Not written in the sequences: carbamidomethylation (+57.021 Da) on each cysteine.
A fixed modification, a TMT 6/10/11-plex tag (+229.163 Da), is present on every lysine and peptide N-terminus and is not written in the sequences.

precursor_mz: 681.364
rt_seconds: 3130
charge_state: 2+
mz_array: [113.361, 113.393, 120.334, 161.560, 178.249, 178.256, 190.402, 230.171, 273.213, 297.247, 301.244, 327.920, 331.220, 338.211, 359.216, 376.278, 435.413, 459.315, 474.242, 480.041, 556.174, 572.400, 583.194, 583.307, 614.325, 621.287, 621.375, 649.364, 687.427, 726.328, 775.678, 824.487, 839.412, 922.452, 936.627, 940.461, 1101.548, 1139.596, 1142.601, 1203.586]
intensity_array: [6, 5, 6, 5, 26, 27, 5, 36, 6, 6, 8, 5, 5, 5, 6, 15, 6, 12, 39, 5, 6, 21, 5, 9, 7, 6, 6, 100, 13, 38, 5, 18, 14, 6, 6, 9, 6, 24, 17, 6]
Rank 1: EDHDLM[Oxidation]K 98%
Modifications: oxidation on M6 | Elemental formula: C52[13C]8H98N12[15N]2O19S | Theoretical neutral mass: 1360.7062 Da | Explained intensity: 60% | Backbone bonds with an ion: 5 of 6 | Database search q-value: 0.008 | Species: Desulfitobacterium hafniense | Neutral mass: 1360.713 Da
Ion assignments: 376.278: y1; 359.216: b1; 474.242: b2; 726.328: b4; 839.412: b5; 459.315: y2-CH4SO; 572.400: y3-CH4SO; 687.427: y4-CH4SO; 824.487: y5-CH4SO; 922.452: b6-CH4SO; 331.220: a1; 583.307: a3; 649.364: p-CH4SO^2+; 230.171: whole tag

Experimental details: Sample organism: Desulfitobacterium hafniense DCB-2. Proteolysis: trypsin. Peptides were fragmented with HCD and the spectra were recorded on Orbitrap Fusion Lumos.